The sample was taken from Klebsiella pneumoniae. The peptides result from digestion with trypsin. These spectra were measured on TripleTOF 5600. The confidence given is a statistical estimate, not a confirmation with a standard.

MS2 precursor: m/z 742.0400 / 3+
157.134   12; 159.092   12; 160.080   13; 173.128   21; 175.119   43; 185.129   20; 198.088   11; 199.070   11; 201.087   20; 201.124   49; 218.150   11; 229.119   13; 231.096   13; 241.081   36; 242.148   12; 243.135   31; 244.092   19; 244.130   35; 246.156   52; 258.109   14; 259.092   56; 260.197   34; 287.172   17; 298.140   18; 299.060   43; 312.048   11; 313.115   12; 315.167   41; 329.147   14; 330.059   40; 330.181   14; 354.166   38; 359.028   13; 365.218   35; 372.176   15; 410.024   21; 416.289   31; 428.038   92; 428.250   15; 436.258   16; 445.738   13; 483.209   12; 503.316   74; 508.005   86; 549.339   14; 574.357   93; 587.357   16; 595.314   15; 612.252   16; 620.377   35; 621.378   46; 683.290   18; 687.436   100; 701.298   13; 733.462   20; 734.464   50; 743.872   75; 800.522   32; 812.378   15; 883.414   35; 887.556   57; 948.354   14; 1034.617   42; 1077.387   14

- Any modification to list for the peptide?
  Yes. Modification(s): carbamidomethylation on C7.

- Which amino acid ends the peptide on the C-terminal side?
  K = lysine.

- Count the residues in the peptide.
  Length: 20 residues.

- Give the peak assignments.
  260.197 (y2), 416.289 (y4), 503.316 (y5), 574.357 (y6), 687.436 (y7), 800.522 (y8), 887.556 (y9), 1034.617 (y10), 259.092 (b2), 372.176 (b3), 701.298 (b6), 948.354 (b8), 1077.387 (b9), 241.081 (b2-H2O), 354.166 (b3-H2O), 483.209 (b4-H2O), 612.252 (b5-H2O), 683.290 (b6-H2O), 231.096 (a2), 244.130 (SGV internal), 315.167 (ASGV internal)

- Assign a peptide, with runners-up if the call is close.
  EELEEAC(cam)SELFSLIASGVIK
How sure: confident, 99%

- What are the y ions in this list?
  y2, y4, y5, y6, y7, y8, y9 and y10.

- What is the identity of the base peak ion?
  m/z 687.436 represents y7, namely the last 7 residues (IASGVIK), charge 1+.

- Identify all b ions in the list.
  b2, b3, b6, b8 and b9.